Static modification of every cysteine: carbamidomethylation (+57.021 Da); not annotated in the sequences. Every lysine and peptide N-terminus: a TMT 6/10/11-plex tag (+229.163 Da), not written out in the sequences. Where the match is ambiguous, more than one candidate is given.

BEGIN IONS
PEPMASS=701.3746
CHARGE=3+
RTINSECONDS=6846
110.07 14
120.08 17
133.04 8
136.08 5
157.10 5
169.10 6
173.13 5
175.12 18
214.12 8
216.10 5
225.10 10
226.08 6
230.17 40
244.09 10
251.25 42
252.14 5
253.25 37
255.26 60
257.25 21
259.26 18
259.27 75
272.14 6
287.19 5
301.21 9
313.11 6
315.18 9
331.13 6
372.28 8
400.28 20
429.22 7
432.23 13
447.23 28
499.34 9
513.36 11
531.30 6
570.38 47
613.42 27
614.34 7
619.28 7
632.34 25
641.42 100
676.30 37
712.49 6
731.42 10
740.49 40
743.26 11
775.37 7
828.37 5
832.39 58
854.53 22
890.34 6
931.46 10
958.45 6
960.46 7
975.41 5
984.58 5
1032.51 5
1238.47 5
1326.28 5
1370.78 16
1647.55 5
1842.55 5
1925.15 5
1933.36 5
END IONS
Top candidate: GLIGAVNESTVGVGGDSAGGR
ID confidence: confident, 99%
Not ruled out: none close
Elemental formula: C84[13C]4H149N26[15N]O32
Precursor error: +2.5 ppm
Species: Mytilus galloprovincialis
Order not shown by the fragments: E8-S9, G15-D16, S17-G20
Explained peaks: 175.12 (y1) | 447.23 (y5) | 619.28 (y7) | 676.30 (y8) | 775.37 (y9) | 832.39 (y10) | 931.46 (y11) | 1032.51 (y12) | 287.19 (b1) | 400.28 (b2) | 513.36 (b3) | 570.38 (b4) | 641.42 (b5) | 740.49 (b6) | 854.53 (b7) | 272.14 (y3-NH3) | 429.22 (y5-H2O) | 372.28 (a2) | 613.42 (a5) | 712.49 (a6) | 157.10 (VG internal) | 214.12 (VN internal) | 216.10 (SAG internal) | 226.08 (NE-H2O internal) | 244.09 (NE internal) | 313.11 (NES-H2O internal) | 331.13 (NES internal) | 230.17 (cleaved tag)

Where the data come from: The material is from Mytilus galloprovincialis. Recorded for this sample: run type: fraction series; material: hemocytes; tmt mix: 5 control and 5 Vibrio splendidus infected pools; fraction: high pH fraction 4. Proteins were cut into peptides with trypsin. Data were collected on LTQ Orbitrap Elite.